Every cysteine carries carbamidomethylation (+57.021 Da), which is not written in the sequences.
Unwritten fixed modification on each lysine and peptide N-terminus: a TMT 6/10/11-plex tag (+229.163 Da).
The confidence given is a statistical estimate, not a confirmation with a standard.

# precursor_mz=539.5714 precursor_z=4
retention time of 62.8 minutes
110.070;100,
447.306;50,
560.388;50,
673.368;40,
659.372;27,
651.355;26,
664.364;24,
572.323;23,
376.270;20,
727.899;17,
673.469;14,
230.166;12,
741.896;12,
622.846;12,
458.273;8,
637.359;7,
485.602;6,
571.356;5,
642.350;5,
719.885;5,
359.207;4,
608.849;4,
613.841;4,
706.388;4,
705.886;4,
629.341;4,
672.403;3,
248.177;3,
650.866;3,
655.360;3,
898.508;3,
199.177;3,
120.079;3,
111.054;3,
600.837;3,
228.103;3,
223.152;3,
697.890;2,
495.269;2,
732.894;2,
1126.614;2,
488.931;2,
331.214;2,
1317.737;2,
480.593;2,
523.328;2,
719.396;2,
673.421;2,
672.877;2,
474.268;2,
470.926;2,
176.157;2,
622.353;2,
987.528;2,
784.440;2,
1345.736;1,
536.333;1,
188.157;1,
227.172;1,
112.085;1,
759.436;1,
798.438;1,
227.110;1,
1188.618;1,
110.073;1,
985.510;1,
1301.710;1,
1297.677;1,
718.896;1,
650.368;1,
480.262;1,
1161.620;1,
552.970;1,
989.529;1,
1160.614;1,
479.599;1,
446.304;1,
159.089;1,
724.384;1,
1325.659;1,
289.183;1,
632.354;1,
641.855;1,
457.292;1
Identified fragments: 376.270 = y1, 447.306 = y2, 560.388 = y3, 673.469 = y4, 359.207 = b1, 458.273 = b2, 571.356 = b3, 672.403 = b4, 759.436 = b5, 572.323 = b8^2+, 622.846 = b9^2+, 1345.736 = b10, 673.368 = b10^2+, 741.896 = b11^2+, 798.438 = b12^2+, 784.440 = y12-NH3^2+, 898.508 = b6-NH3, 1126.614 = b8-NH3, 613.841 = b9-H2O^2+, 664.364 = b10-H2O^2+, 732.894 = b11-H2O^2+, 331.214 = a1, 1317.737 = a10, 199.177 = int(LL-CO), 227.172 = int(LL), 110.070 = imm. H, 112.085 = imm. R-NH3, 230.166 = tag ion
Ranked matches:
- EVLTSRLDTTHLLAK: 0.99
Modifications: only the fixed ones
Molecular formula: C90[13C]8H169N23[15N]2O28
Calculated mass: 2154.2778 Da
Precursor mass error: -9.9 ppm
Intensity explained: 69%
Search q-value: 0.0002
Taxon: Mus musculus
Measured neutral mass: 2154.256 Da
Order not fixed by the main ion series: R6-D8

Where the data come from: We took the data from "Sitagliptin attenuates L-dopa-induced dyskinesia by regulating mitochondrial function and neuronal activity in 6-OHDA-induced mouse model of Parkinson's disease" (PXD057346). Source species: Mus musculus. The sample: run type: fraction series; material: striatum; mixed conditions: vehicle + L-dopa and sitagliptin + L-dopa; fraction: fraction 05. Proteins were cut into peptides with trypsin. MS/MS on Orbitrap Exploris 240, fragmentation by HCD.